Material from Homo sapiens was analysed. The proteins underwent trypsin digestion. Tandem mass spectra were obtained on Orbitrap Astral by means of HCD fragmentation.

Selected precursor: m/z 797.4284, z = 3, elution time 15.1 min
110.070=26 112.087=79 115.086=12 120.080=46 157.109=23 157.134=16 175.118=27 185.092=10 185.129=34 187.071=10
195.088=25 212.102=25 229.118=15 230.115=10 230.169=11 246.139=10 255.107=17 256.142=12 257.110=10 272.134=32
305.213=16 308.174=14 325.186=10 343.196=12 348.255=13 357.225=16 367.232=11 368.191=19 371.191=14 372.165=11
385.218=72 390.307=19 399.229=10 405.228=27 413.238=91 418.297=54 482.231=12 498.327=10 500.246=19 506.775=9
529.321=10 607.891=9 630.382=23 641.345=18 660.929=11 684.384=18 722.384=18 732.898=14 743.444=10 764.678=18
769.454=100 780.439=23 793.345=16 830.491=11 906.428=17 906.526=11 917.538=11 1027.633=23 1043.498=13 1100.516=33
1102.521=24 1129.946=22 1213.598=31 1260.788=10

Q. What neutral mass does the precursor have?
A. Taking the proton mass 1.00728 off the m/z and then multiplying by 3 gives 2389.263 Da.

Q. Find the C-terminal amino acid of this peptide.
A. Residue: arginine (R).

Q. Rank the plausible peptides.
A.
#1 (+304.21)-IPDISSFLLGHIEGSDMVR (prob. 0.99)

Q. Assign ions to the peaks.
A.
  110.070 Imm-H
  112.087 Imm-R-NH3
  120.080 Imm-F
  157.109 y1-H2O
  175.118 y1
  305.213 intact tag
  308.174 internal-LGH
  390.307 a1
  405.228 y3
  418.297 b1
  630.382 b3
  793.345 y7
  830.491 b5
  906.428 y8
  917.538 b6
  1043.498 y9
  1100.516 y10
  1213.598 y11

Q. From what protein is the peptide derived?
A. Protein O-mannose kinase (POMK, Q9H5K3), residues 285 to 303.

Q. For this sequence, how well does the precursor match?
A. The calculated m/z comes out at 797.4285, for an error of -0.1 ppm.